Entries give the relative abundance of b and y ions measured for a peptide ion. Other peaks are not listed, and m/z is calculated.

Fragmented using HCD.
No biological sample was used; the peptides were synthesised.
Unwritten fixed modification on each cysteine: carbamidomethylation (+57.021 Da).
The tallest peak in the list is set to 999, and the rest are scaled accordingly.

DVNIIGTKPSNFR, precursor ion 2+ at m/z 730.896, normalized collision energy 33
175.119 34 y1+
215.103 264 b2+
322.187 17 y2+
329.146 999 b3+
374.709 9 y6++
436.230 9 y3+
442.230 281 b4+
453.743 52 y8++
510.285 153 y9++
523.262 15 y4+
555.314 20 b5+
566.827 55 y10++
612.335 8 b6+
620.315 365 y5+
623.849 101 y11++
673.383 21 y12++
713.383 13 b7+
748.410 85 y6+
849.458 91 y7+
906.479 616 y8+
938.531 2 b9+
1019.563 400 y9+
1132.647 45 y10+
1139.605 1 b11+
1246.690 28 y11+
1286.674 1 b12+

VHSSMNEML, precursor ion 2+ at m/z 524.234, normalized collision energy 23
132.102 285 y1+
237.135 50 b2+
263.142 145 y2+
393.166 653 b7++
542.239 84 b5+
656.282 89 b6+
785.325 999 b7+
916.365 369 b8+

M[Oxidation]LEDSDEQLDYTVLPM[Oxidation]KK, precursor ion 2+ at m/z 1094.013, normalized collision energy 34
147.113 32 y1+
261.127 339 b2+
275.208 137 y2+
390.169 248 b3+
422.243 64 y3+
505.196 95 b4+
519.296 999 y4+
592.228 22 b5+
632.380 230 y5+
707.255 66 b6+
731.448 57 y6+
832.496 72 y7+
836.298 35 b7+
963.954 20 y16++
964.356 32 b8+
995.559 79 y8+
1077.440 27 b9+
1110.586 88 y9+
1192.467 23 b10+
1223.670 54 y10+
1351.729 42 y11+
1797.858 20 y15+